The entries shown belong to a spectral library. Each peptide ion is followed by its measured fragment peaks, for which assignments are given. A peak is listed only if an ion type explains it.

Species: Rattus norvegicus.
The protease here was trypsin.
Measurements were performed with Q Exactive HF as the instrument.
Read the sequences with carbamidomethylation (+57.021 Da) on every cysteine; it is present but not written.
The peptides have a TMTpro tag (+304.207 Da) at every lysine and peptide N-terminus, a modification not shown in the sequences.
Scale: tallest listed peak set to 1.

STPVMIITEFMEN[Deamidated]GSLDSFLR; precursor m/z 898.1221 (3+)
820.455=1.00 = b5
933.540=0.55 = b6
689.415=0.54 = b4
120.081=0.32 = imm(F)
1009.495=0.30 = y9
894.467=0.30 = y8
1138.537=0.23 = y10
522.304=0.18 = y4
1269.578=0.17 = y11
175.119=0.12 = y1
1416.646=0.12 = y12
305.214=0.11 = tag ion
493.294=0.10 = b2
1129.661=0.09 = b8-18
1046.625=0.09 = b7
837.446=0.09 = y7
197.128=0.08 = int(PV)
392.247=0.06 = b1
215.139=0.06 = int(IT)
991.482=0.05 = y9-18
1646.739=0.05 = y14
637.332=0.05 = y5
1120.528=0.05 = y10-18
201.123=0.05 = int(SL)
1545.696=0.05 = y13
231.097=0.05 = int(TE)
Posterior probability: 99%